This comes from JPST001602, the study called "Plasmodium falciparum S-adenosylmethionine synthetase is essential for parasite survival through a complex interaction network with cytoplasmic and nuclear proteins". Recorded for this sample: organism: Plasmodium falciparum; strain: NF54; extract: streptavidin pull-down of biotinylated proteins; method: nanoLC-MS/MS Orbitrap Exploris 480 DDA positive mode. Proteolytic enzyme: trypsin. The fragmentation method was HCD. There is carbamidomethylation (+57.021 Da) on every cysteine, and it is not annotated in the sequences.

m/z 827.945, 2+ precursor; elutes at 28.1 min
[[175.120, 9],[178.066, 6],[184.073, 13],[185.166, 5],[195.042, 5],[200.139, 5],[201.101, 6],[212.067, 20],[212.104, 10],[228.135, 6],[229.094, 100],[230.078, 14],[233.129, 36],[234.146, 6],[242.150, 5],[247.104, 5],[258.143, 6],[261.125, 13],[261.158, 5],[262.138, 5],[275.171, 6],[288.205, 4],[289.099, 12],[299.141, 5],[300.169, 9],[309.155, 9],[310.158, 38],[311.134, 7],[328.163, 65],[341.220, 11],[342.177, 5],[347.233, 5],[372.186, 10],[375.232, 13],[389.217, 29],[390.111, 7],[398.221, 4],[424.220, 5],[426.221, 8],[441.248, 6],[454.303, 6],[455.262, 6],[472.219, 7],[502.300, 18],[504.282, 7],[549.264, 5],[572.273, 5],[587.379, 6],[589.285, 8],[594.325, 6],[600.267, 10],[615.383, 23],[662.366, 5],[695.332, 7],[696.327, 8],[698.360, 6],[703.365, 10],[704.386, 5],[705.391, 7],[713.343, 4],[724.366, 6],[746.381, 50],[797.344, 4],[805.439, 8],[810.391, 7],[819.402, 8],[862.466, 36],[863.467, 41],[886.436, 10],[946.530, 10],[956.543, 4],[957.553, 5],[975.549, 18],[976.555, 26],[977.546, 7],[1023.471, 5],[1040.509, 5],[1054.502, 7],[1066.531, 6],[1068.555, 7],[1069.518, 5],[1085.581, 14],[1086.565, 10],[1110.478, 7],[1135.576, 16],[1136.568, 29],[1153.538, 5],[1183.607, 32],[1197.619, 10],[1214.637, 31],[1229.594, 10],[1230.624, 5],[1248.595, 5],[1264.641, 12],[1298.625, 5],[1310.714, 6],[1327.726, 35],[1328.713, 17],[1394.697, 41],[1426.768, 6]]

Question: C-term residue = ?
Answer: Lysine, K.

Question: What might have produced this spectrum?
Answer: {"NNVIEENNILINQK": 0.99}

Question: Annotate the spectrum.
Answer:
mz,ion
229.094,b(2)
328.163,b(3)
1327.726,y(11)
1214.637,y(10)
1136.568,b(10)-NH3
389.217,y(3)
615.383,y(5)
212.067,b(2)-NH3
502.300,y(4)
1135.576,b(10)-H2O
1085.581,y(9)
341.220,int. NIL
372.186,y(3)-NH3
1197.619,y(10)-NH3
300.169,a(3)
311.134,b(3)-NH3
1068.555,y(9)-NH3
705.391,y(12)-NH3++
1310.714,y(11)-NH3
441.248,b(4)
201.101,a(2)
275.171,y(2)
455.262,int. NNIL
1426.768,y(12)
454.303,int. NILI
258.143,y(2)-NH3
1040.509,b(9)
342.177,int. NNI
1023.471,b(9)-NH3
424.220,b(4)-NH3
956.543,y(8)
Apparently also in the isolation window: YPPNPSLYEGNLYK, 2+, precursor 827.91. Ions: b(2) 261.125, b(4) 472.219, y(5) 594.325, y(7) 886.436, y(10) 1183.607, y(12) 1394.697